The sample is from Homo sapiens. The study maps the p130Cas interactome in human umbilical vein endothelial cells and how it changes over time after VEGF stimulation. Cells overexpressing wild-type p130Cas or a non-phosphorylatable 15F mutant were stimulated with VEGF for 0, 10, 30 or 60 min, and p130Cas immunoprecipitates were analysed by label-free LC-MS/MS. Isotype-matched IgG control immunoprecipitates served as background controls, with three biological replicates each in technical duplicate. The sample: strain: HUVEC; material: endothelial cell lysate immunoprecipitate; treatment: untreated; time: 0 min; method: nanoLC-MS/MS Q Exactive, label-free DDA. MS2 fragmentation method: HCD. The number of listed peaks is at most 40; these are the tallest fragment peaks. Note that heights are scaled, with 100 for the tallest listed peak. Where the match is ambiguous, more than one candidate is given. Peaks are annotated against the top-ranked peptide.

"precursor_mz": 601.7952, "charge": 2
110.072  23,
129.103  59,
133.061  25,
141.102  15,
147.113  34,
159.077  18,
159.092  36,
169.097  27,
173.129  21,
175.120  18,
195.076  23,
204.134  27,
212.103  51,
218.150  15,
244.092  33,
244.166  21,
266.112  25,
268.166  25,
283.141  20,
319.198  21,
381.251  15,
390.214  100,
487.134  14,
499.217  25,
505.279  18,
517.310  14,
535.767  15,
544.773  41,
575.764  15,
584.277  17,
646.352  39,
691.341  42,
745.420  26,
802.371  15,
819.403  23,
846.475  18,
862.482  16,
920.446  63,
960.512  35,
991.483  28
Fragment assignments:
y1-18 129.10
internal PA-28 141.10
y1 147.11
imm W 159.09
internal PA 169.10
b2-17 195.08
b2 212.10
y2 218.15
b3-17 266.11
b3 283.14
y3 319.20
y4 505.28
y10-18^2+ 535.77
y10^2+ 544.77
y6 691.34
y7-17 802.37
y7 819.40
y8 920.45
y9 991.48
Candidate peptides:
1. NPATQADWTAK: confident, 99%
PTMs: none | Formula: C52H79N15O18 | Precursor error: +2.6 ppm | Matched intensity: 51% | Backbone bonds with an ion: 9 of 10 | From protein: Myosin-10 (MYH10, P35580) | Residues: 23-33 | Taxon: Homo sapiens | Precursor neutral mass: 1201.576 Da | Stretches of unproven order: A6-D7